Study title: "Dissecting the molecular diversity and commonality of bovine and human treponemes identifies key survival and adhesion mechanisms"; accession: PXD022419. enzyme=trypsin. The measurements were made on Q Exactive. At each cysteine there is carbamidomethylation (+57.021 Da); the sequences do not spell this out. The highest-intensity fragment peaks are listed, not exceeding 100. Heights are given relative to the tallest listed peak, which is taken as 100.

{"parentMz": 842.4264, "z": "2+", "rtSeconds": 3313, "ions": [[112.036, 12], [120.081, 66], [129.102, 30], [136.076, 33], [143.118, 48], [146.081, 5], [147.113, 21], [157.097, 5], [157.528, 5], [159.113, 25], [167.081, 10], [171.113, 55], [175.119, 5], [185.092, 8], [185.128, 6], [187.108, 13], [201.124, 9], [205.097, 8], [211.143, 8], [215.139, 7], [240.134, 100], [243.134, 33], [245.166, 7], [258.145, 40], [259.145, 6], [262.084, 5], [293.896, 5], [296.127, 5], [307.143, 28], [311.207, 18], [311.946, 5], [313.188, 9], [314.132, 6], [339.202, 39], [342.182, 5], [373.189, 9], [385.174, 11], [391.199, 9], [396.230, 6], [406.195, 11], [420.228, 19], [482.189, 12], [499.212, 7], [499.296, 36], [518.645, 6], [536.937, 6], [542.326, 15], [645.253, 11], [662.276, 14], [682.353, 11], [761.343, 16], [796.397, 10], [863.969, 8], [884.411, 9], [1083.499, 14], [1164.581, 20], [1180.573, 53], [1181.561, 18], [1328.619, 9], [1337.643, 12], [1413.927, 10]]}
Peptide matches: {"GISVFPSEANYVLCK": 0.99}
Error: +2.6 ppm
Cleavages seen: 9 of 14
Source protein: Aminotransferase (TPE_1960, S6A8U4)
Position in protein: 555-569
Measured neutral mass: 1682.838 Da
Residues the ladder does not order: G1-I2, V4-F5, S7-A9, Y11-V12
Assigned peaks:
- 120.08: imm. F
- 129.10: y1-H2O
- 136.08: imm. Y
- 143.12: a2
- 147.11: y1
- 157.10: int PS-CO
- 159.11: int SV-CO
- 167.08: int PS-H2O
- 171.11: b2
- 185.09: int PS
- 187.11: int SV
- 201.12: int IS
- 240.13: b3-H2O
- 258.15: b3
- 307.14: y2
- 314.13: int PSE
- 339.20: b4-H2O
- 373.19: int VLC
- 385.17: int PSEA
- 420.23: y3
- 499.21: int PSEAN
- 662.28: int PSEANY
- 682.35: y5
- 796.40: y6
- 1083.50: y9
- 1180.57: y10